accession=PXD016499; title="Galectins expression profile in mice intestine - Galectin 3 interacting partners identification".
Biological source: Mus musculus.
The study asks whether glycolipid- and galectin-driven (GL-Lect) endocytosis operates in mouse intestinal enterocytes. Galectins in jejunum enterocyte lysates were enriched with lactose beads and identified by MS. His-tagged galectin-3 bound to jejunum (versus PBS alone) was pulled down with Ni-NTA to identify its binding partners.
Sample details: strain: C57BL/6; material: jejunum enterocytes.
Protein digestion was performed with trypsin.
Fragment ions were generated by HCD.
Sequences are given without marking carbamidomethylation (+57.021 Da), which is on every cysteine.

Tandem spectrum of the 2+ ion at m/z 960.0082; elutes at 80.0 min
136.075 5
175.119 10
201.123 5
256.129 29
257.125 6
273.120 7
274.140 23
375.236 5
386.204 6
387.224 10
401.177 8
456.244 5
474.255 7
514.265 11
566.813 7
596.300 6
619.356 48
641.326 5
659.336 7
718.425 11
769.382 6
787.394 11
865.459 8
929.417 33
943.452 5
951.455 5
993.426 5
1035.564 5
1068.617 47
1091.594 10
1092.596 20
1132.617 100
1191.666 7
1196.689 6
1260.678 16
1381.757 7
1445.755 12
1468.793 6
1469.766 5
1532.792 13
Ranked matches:
1) SSVLSGQQPGLM(ox)VPFSLR [99%]
Modifications: oxidation on M12
Molecular formula: C84H139N23O26S
Monoisotopic mass: 1917.9982 Da
Error: +1.9 ppm
Share of listed intensity explained: 78%
Cleavages seen: 11 of 17
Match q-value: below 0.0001
Stretches of unproven order: S1-V3, G6-Q7, G10-L11, P14-F15, S16-L17
Annotation:
mz,ion
175.12,y1
201.12,internal LS
256.13,b3-H2O
257.13,internal QQ
273.12,internal SGQ
274.14,b3
375.24,y3
386.20,internal LSGQ
387.22,b4
401.18,internal SGQQ
456.24,b5-H2O
474.26,b5
566.81,y10 2+
619.36,y5
641.33,b7-H2O
659.34,b7
718.43,y6
769.38,b8-H2O
787.39,b8
865.46,y7
1035.56,y9
1068.62,y10-CH4SO
1132.62,y10
1260.68,y11
1381.76,y13-CH4SO
1445.76,y13
1468.79,y14-CH4SO
1532.79,y14